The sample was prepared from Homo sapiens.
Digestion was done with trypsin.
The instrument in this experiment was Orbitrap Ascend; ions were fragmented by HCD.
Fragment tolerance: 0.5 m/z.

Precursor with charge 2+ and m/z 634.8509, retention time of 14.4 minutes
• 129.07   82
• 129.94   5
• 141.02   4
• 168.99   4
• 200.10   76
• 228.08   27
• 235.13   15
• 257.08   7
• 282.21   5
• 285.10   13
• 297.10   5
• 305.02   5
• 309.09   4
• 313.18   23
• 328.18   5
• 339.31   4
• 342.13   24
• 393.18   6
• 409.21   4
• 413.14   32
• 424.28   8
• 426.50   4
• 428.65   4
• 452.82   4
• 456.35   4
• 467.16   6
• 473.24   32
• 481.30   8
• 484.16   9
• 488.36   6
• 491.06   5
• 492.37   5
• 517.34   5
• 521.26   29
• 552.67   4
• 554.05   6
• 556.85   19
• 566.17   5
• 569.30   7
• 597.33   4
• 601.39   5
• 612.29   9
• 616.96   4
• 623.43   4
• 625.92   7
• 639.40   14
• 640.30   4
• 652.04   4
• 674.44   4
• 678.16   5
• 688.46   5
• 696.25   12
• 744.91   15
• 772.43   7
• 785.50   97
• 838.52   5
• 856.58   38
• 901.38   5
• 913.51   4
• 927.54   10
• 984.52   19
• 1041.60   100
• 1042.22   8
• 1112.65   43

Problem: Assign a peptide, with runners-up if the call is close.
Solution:
1. [Carbamidomethyl]-VAGGAAPSKPASAK (high, 85%)

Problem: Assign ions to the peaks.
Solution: y3 = 305.02, y5 = 473.24, y6 = 601.39, y7 = 688.46, y8 = 785.50, y8^2 = 393.18, y9 = 856.58, y10 = 927.54, y11 = 984.52, y12 = 1041.60, y12^2 = 521.26, y13 = 1112.65, y13^2 = 556.85, b2 = 228.08, b3 = 285.10, b4 = 342.13, b5 = 413.14, b6 = 484.16, y9-H2O = 838.52, a1 = 129.07, a2 = 200.10, a3 = 257.08, precursor-H2O^2 = 625.92

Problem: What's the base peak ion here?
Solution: m/z 1041.60 is due to y12, that is, the last 12 residues (GGAAPSKPASAK), charge 1+.